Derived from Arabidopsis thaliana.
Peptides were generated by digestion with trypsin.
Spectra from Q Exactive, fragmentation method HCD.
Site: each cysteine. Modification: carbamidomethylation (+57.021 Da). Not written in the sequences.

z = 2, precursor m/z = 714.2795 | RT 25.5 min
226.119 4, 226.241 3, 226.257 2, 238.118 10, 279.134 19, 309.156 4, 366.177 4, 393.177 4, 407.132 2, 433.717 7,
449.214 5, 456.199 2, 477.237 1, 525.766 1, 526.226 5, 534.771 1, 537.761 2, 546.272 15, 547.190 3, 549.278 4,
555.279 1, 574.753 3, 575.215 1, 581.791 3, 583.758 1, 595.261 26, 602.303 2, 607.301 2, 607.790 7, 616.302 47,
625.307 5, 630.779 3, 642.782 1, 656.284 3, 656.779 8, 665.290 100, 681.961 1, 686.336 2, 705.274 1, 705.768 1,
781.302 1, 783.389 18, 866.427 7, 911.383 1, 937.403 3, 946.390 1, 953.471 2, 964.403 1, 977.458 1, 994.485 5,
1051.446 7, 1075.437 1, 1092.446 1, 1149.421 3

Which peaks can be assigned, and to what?
y2 279.134, y3 393.177, y4 549.278, y5 686.336, y6 783.389, y7 964.403, y9^2+ 595.261, y10^2+ 630.779, b9 1149.421, b9^2+ 575.215, y7-H3PO4 866.427, y7-H2O 946.390, y7-H3PO4^2+ 433.717, y8-H3PO4 994.485, y8-NH3 1075.437, y9-H3PO4^2+ 546.272, y10-H3PO4^2+ 581.791, b3-H3PO4 238.118, b4-H3PO4 366.177, b5-H3PO4 547.190, b7-H3PO4 781.302, b8-H3PO4 937.403, b9-H3PO4 1051.446, b9-H3PO4^2+ 526.226, b10-H3PO4^2+ 574.753, p-H3PO4^2+ 665.290, p-H2O^2+ 705.274, p-NH3^2+ 705.768, internal-PQ 226.119, internal-PQT(ph) 407.132

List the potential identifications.
S(ph)APQT(ph)PHRNPY
Assignment confidence: confident

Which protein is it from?
Receptor-like cytoplasmic kinase 1 (CARK1, Q9LUT0), residues 354 to 364; it is shared, with other genes numbering 2.

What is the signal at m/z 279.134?
m/z 279.134: y2, the last 2 residues (PY), charge 1+.

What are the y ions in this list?
y2, y3, y4, y5, y6, y7, y9 and y10.